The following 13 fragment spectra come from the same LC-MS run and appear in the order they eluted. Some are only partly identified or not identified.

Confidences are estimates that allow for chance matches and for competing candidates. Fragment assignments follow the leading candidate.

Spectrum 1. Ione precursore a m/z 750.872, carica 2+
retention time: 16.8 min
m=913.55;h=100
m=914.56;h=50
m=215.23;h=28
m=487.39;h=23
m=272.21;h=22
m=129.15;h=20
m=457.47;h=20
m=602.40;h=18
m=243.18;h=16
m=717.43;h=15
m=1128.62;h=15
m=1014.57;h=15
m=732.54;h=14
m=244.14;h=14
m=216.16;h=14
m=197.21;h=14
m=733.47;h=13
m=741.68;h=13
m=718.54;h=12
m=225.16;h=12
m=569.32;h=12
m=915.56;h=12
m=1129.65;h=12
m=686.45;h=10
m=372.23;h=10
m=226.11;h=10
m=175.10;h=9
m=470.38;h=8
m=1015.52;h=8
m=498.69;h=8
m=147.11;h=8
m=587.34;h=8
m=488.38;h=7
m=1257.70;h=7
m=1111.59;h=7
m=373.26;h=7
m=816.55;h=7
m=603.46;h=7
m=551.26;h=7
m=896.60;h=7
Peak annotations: 175.10 -> y1 +R | 272.21 -> y2 +P | 487.39 -> y4 +SK | 602.40 -> y5 +D | 717.43 -> y6 +D | 816.55 -> y7 +V | 913.55 -> y8 +P | 457.47 -> y8²⁺ | 1014.57 -> y9 +T | 1128.62 -> y10 +N | 1257.70 -> y11 +E | 243.18 -> b2 +EL | 372.23 -> b3 +E | 587.34 -> b5 +NT | 470.38 -> y4-NH3 | 896.60 -> y8-NH3 | 1111.59 -> y10-NH3 | 225.16 -> b2-H2O | 569.32 -> b5-H2O | 215.23 -> a2 | 741.68 -> prec-H2O²⁺ | 488.38 -> y4 isotope | 603.46 -> y5 isotope | 914.56 -> y8 isotope | 1015.52 -> y9 isotope | 1129.65 -> y10 isotope
Call: ELENTPVDDSKPR via the M+1 peak 99%
Formula: C62H102N18O25

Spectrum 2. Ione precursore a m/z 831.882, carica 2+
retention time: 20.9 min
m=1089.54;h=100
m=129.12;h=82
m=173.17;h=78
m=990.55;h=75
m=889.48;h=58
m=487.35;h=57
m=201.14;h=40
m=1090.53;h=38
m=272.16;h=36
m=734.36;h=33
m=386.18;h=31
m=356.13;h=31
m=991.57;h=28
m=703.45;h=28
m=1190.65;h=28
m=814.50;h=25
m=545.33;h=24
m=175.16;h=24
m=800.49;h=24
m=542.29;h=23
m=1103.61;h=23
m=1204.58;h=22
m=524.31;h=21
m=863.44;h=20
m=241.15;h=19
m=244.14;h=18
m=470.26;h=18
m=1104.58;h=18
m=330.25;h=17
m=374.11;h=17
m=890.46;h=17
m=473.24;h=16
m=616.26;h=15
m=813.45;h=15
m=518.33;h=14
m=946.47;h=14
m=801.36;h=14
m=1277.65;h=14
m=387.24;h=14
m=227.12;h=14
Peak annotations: 175.16 -> y1 +R | 487.35 -> y4 +PQS | 616.26 -> y5 +E | 703.45 -> y6 +S | 889.48 -> y8 +GE | 990.55 -> y9 +T | 1103.61 -> y10 +L | 1190.65 -> y11 +S | 1277.65 -> y12 +S | 272.16 -> b2 +[Carbamidomethyl]-VD | 386.18 -> b3 +N | 473.24 -> b4 +S | 470.26 -> y4-NH3 | 542.29 -> b5-H2O | 813.45 -> b8-H2O | 129.12 -> a1 | 244.14 -> a2 or y2-H2O | 814.50 -> b8-NH3 or y7-H2O | 890.46 -> y8 isotope | 991.57 -> y9 isotope | 1104.58 -> y10 isotope
Call: [Carbamidomethyl]-VDNSSLTGESEPQSR 65% or VD[Carbamidomethyl]NSSLTGESEPQSR 5%
Localization is not certain.

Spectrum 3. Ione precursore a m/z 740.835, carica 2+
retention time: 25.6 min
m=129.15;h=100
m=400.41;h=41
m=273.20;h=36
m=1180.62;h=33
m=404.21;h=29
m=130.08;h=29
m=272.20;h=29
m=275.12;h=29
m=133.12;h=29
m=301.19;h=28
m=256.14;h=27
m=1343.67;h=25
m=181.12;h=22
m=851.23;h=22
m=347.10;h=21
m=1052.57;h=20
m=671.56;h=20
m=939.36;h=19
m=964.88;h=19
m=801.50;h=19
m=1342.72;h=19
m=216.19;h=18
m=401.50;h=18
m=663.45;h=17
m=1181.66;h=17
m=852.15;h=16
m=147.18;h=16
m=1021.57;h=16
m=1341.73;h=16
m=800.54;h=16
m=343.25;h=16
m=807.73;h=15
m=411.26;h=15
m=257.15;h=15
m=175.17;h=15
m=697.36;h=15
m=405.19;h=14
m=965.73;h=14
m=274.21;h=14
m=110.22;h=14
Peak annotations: 175.17 -> y1 +R | 343.25 -> y3 +PA | 939.36 -> y7 | 1052.57 -> y8 +L | 1180.62 -> y9 +Q | 1343.67 -> y10 +Y | 301.19 -> b2 +HY | 663.45 -> y10-H2O²⁺ | 411.26 -> b3-H2O | 273.20 -> a2 | 1181.66 -> y9 isotope
Call: HYQLC[Carbamidomethyl]YTD[Carbamidomethyl]PAR 60%

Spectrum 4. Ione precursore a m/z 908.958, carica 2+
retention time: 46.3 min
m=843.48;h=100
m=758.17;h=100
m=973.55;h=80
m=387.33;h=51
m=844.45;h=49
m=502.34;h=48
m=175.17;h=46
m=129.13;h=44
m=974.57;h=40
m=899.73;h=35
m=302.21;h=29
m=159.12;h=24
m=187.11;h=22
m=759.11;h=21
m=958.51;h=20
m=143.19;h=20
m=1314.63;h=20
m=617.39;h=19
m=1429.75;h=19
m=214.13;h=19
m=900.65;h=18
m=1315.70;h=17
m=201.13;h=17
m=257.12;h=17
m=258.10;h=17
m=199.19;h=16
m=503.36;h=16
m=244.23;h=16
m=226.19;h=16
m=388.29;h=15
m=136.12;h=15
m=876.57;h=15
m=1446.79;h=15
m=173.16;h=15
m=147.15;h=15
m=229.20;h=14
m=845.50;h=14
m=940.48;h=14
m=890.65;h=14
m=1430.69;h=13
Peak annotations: 175.17 -> y1 +R | 387.33 -> y3 +LV | 502.34 -> y4 +D | 617.39 -> y5 +D | 843.48 -> y7 +PE | 958.51 -> y8 +D | 758.17 -> y13²⁺ | 187.11 -> b2 +SV | 302.21 -> b3 +D | 973.55 -> b9 | 1314.63 -> b12 +PED | 1429.75 -> b13 +D | 257.12 -> y2-NH3 | 940.48 -> y8-H2O | 159.12 -> a2 | 899.73 -> prec-H2O²⁺ | 388.29 -> y3 isotope | 503.36 -> y4 isotope | 844.45 -> y7 isotope | 974.57 -> b9 isotope | 1315.70 -> b12 isotope | 1430.69 -> b13 isotope
Call: SVDVSTLRDPEDDLVR via the M+1 peak 99%
Formula: C75H126N22O30

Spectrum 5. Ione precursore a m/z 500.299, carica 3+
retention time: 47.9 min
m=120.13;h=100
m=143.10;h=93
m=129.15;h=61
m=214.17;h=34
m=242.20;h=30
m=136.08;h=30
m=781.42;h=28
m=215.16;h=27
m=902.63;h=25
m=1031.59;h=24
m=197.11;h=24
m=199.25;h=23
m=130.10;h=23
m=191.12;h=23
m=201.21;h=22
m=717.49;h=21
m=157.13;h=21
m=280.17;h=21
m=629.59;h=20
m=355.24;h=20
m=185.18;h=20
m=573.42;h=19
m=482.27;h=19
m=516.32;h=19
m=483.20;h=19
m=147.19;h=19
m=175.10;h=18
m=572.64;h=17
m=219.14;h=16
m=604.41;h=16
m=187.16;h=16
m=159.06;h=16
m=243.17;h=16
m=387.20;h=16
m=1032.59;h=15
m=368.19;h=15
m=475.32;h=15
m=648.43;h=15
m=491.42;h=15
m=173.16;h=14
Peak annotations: 147.19 -> y1 +K | 475.32 -> y4 +SIK | 604.41 -> y5 +E | 717.49 -> y6 +L | 902.63 -> y8 +GQ | 1031.59 -> y9 +E | 516.32 -> y9²⁺ | 629.59 -> y11²⁺ +IL | 242.20 -> b2 +[Carbamidomethyl]-LA | 355.24 -> b3 +I | 129.15 -> y1-H2O | 143.10 -> a1 | 214.17 -> a2 | 1032.59 -> y9 isotope
Call: [Carbamidomethyl]-LAILEGQLESIKK 65%

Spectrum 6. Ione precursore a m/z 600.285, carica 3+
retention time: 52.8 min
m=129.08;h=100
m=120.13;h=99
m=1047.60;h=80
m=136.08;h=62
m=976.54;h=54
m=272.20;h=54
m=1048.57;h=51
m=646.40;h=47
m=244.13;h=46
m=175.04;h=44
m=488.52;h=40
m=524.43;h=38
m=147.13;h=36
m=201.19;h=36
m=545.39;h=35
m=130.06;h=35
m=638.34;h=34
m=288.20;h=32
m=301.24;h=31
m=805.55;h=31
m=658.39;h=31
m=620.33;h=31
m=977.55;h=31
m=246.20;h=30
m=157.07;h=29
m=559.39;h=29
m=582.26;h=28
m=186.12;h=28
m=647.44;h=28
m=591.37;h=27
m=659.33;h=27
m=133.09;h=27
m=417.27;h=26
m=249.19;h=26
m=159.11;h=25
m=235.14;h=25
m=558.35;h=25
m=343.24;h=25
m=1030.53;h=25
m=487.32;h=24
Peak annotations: 147.13 -> y1 +K | 545.39 -> y4 +NHF | 658.39 -> y5 +I | 805.55 -> y6 +F | 976.54 -> y8 +GN | 1047.60 -> y9 +A | 524.43 -> y9²⁺ | 638.34 -> b5 | 129.08 -> y1-H2O | 1030.53 -> y9-NH3 | 343.24 -> b3-H2O | 488.52 -> b9-H2O²⁺ or y8²⁺ | 120.13 -> imm. F | 136.08 -> imm. Y | 977.55 -> y8 isotope | 1048.57 -> y9 isotope
Call: EC[Carbamidomethyl]ANYIAGNFINHFK via the M+1 peak 99%
Formula: C81H116N22O23S

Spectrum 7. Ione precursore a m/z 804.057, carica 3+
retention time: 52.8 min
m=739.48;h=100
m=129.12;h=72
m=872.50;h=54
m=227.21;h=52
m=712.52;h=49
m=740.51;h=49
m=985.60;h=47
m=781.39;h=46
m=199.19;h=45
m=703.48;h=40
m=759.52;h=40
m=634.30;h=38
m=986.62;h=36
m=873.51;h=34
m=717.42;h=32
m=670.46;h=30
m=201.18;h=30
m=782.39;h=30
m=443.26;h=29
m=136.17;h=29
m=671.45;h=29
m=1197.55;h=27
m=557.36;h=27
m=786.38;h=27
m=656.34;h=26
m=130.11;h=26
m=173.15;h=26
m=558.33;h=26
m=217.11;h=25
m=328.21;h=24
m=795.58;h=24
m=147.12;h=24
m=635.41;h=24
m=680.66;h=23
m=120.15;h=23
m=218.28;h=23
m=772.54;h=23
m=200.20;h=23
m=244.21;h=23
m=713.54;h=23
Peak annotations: 147.12 -> y1 +K | 634.30 -> y6 | 781.39 -> y7 +M[Oxidation] | 1197.55 -> y11 | 712.52 -> y13²⁺ +PE | 217.11 -> b2 +SE | 759.52 -> b6 | 872.50 -> b7 +I | 985.60 -> b8 +L | 129.12 -> y1-H2O | 201.18 -> y2-NH3 | 703.48 -> y13-H2O²⁺ | 199.19 -> b2-H2O | 782.39 -> y7 isotope | 873.51 -> b7 isotope | 986.62 -> b8 isotope
Call: SEVKEWILPETDSIM[Oxidation]ASEEAK via the M+2 peak 90%
Formula: C104H166N24O39S

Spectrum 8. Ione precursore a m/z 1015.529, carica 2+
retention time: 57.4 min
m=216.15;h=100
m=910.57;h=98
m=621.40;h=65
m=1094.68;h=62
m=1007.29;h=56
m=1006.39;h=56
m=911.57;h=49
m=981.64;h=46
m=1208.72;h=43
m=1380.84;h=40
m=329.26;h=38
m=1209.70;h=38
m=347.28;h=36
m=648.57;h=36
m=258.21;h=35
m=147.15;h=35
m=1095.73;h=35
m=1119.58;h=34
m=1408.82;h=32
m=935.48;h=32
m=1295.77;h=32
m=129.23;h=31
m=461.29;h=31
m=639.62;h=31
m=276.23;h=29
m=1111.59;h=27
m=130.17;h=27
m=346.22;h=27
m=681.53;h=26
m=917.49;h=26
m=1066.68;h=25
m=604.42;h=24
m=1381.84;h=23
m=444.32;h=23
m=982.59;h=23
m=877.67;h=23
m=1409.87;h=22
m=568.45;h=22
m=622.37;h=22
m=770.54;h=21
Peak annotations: 147.15 -> y1 +K | 276.23 -> y2 +E | 347.28 -> y3 +A | 461.29 -> y4 +N | 621.40 -> y5 +C[Carbamidomethyl] | 935.48 -> y8 +NSI | 1119.58 -> y10 +AL | 568.45 -> b5 | 681.53 -> b6 +L | 910.57 -> b8 +ND | 981.64 -> b9 +A | 1094.68 -> b10 +L | 1208.72 -> b11 +N | 1295.77 -> b12 +S | 648.57 -> b12²⁺ | 1408.82 -> b13 +I | 877.67 -> b16²⁺ +C[Carbamidomethyl]NA | 129.23 -> y1-H2O | 258.21 -> y2-H2O | 329.26 -> y3-H2O | 444.32 -> y4-NH3 | 917.49 -> y8-H2O | 1066.68 -> a10 | 1006.39 -> prec-H2O²⁺ | 622.37 -> y5 isotope | 911.57 -> b8 isotope | 982.59 -> b9 isotope | 1095.73 -> b10 isotope | 1209.70 -> b11 isotope | 1409.87 -> b13 isotope
Call: VRVNVLNDALNSIC[Carbamidomethyl]NAEK via the M+1 peak 99%
Formula: C84H145N27O29S

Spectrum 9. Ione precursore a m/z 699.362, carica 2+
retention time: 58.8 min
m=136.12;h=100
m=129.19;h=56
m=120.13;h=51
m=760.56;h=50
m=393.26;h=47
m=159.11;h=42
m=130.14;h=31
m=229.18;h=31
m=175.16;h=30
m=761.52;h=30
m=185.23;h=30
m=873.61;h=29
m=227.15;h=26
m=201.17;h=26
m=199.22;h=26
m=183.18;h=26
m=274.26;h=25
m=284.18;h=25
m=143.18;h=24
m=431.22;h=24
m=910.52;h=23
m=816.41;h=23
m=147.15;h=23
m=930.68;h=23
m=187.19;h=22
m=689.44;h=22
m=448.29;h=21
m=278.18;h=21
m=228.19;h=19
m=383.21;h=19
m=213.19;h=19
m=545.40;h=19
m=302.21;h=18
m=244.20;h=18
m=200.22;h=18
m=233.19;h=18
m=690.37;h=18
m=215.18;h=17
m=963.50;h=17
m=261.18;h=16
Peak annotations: 147.15 -> y1 +K | 448.29 -> y4 +TSL | 689.44 -> y7 +AAV | 760.56 -> y8 +A | 873.61 -> y9 +I | 278.18 -> b2 +YN | 393.26 -> b3 +D | 129.19 -> y1-H2O | 431.22 -> y4-NH3 | 261.18 -> b2-NH3 | 761.52 -> y8 isotope
Call: YNDMIAAAVTSLK via the M+1 peak 99%
Formula: C61H101N15O20S

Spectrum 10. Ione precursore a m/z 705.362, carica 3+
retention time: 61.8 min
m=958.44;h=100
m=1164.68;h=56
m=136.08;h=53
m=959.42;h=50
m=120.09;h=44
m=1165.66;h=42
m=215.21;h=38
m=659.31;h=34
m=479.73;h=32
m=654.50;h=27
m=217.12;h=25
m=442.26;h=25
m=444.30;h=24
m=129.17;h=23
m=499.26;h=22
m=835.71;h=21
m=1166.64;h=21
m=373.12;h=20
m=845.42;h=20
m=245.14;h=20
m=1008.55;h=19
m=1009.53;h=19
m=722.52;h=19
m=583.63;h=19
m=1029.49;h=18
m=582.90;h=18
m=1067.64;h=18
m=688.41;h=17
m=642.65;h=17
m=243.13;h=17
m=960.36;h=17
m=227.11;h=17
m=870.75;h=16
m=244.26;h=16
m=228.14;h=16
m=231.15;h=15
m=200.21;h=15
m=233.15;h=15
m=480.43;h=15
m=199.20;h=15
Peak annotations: 231.15 -> y4²⁺ | 1067.64 -> y9 | 1164.68 -> y10 +P | 582.90 -> y10²⁺ | 722.52 -> y13²⁺ +AAH | 835.71 -> y15²⁺ +LL | 245.14 -> b2 +DE | 373.12 -> b3 +Q | 129.17 -> y1-H2O | 227.11 -> b2-H2O | 217.12 -> a2 or y2-NH3 | 444.30 -> b4 or y4-NH3 | 120.09 -> imm. F | 1165.66 -> y10 isotope
Call: DEQALLAAHPPFSFQNLSK via the M+1 peak 90%
Formula: C96H145N25O29

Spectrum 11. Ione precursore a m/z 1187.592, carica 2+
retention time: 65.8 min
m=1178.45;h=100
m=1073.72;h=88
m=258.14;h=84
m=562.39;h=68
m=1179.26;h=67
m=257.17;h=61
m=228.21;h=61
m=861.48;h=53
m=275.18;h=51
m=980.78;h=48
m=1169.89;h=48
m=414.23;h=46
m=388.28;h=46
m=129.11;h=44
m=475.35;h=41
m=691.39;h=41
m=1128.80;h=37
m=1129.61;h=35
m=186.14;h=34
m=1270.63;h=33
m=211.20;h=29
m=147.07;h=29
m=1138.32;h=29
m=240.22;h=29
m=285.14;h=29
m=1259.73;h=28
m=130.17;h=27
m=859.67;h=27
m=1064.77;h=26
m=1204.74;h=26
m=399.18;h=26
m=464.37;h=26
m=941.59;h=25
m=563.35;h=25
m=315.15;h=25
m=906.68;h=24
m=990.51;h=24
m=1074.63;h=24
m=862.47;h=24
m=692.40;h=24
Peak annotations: 147.07 -> y1 +K | 275.18 -> y2 +Q | 388.28 -> y3 +L | 475.35 -> y4 +S | 562.39 -> y5 +S | 691.39 -> y6 +E | 861.48 -> y8 +GL | 990.51 -> y9 +E | 1259.73 -> y11 +RI | 859.67 -> y15²⁺ | 980.78 -> y17²⁺ +LE | 1073.72 -> y19²⁺ +GE | 228.21 -> b2 +VQ | 285.14 -> b3 +G | 414.23 -> b4 +E | 1270.63 -> b11 | 906.68 -> b16²⁺ | 129.11 -> y1-H2O | 258.14 -> y2-NH3 | 1064.77 -> y19-H2O²⁺ | 211.20 -> b2-NH3 | 257.17 -> a3 | 1178.45 -> prec-H2O²⁺ | 563.35 -> y5 isotope | 692.40 -> y6 isotope | 862.47 -> y8 isotope
Call: VQGELEEAEERIEGLESSLQK via the M+1 peak 99%
Formula: C99H165N27O40

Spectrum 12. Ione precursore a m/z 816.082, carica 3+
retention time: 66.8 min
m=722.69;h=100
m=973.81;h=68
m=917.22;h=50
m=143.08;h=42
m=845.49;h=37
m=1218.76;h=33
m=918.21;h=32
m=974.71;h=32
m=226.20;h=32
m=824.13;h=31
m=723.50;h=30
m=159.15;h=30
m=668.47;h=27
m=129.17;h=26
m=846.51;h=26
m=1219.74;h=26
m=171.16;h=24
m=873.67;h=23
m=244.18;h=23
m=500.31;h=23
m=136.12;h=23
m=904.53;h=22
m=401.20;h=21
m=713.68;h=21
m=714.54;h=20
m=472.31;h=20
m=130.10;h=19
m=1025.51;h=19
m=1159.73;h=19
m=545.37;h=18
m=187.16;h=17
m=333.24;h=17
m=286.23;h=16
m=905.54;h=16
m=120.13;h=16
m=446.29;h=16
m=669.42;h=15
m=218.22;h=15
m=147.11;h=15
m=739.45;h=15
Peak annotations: 147.11 -> y1 +K | 333.24 -> y2 +W | 845.49 -> y8 | 1159.73 -> y11 +SVK | 824.13 -> y15²⁺ | 873.67 -> y16²⁺ +V | 917.22 -> y17²⁺ +S | 973.81 -> y18²⁺ +I | 171.16 -> b2 +GL | 286.23 -> b3 +D | 401.20 -> b4 +D | 500.31 -> b5 +V | 129.17 -> y1-H2O | 143.08 -> a2 | 472.31 -> a5 | 159.15 -> imm. W | 846.51 -> y8 isotope
Call: GLDDVISVC[Carbamidomethyl]VLDSVKPATGEGWK via the M+1 peak 99%
Formula: C107H173N27O36S

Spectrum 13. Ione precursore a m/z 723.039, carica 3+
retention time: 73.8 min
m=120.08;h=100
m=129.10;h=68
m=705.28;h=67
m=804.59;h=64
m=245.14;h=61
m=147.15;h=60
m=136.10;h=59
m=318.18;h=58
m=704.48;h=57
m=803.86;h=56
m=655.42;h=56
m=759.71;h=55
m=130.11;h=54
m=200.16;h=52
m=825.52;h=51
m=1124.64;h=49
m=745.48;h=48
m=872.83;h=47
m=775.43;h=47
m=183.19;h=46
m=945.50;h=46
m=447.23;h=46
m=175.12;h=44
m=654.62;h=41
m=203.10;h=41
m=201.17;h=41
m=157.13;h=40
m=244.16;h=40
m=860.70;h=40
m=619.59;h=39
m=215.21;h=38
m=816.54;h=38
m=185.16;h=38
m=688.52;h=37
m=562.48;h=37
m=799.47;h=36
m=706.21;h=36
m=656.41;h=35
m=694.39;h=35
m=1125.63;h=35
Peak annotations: 147.15 -> y1 +K | 688.52 -> y7 | 825.52 -> y8 +H | 1124.64 -> y11 +DAL | 619.59 -> y12²⁺ +I | 704.48 -> y14²⁺ +VA | 803.86 -> y16²⁺ +AQ | 860.70 -> y17²⁺ +L | 203.10 -> b2 +SD | 318.18 -> b3 +D | 447.23 -> b4 +E | 175.12 -> a2 | 1125.63 -> y11 isotope
Call: SDDELAQVAIDALHNSVGALK via the M+1 peak 99%
Formula: C92H152N26O34

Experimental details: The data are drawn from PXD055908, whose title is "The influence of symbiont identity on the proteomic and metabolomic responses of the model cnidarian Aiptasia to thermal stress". The sample analysed here came from Exaiptasia diaphana. Host fraction separated from symbionts by centrifugation, freeze-dried; proteins from metabolite-extraction pellet by filter-aided prep (SDC, reduction, alkylation, trypsin), C18 desalting; nanoLC C18 gradient, Orbitrap Fusion Lumos DDA top-20 HCD, ion-trap MS2. Conditions of this sample: material: host tissue fraction (symbionts removed). Digestion was done with trypsin. Data were collected with HCD fragmentation on Orbitrap Fusion Lumos. Fragment tolerance: 0.5 m/z.